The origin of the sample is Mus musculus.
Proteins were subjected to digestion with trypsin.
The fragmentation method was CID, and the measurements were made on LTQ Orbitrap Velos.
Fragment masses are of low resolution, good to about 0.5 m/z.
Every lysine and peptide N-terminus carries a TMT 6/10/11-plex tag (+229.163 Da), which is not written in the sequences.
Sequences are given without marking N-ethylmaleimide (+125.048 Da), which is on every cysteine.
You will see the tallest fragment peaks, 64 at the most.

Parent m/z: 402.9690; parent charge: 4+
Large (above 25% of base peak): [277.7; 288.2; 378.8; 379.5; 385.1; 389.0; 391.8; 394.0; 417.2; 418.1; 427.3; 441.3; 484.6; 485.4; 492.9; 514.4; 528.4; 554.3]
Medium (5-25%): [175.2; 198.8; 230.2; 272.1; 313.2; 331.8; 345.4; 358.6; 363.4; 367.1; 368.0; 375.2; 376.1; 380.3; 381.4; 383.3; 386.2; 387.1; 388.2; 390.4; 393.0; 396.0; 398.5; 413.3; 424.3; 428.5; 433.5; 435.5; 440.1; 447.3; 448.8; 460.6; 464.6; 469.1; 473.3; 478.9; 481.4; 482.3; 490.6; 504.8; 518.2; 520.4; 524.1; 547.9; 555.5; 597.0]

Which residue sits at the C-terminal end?
Arginine, i.e. R.

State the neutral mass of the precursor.
1607.847 Da, which is the difference m/z − 1.00728 multiplied by 4.

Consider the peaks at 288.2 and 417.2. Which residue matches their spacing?
With a residue mass of 129.0, glutamate (E) matches the gap of 129.0.

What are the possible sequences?
RLAADCAHELR [0.99]

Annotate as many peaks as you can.
- 175.2: y1
- 288.2: y2
- 417.2: y3
- 554.3: y4
- 313.2: y5^2
- 427.3: y6^2
- 484.6: y7^2
- 520.4: y8^2
- 378.8: b5^2
- 492.9: b6^2
- 528.4: b7^2
- 597.0: b8^2

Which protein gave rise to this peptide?
Dehydrogenase/reductase SDR family member 1 (Dhrs1, Q99L04), residues 172 to 182.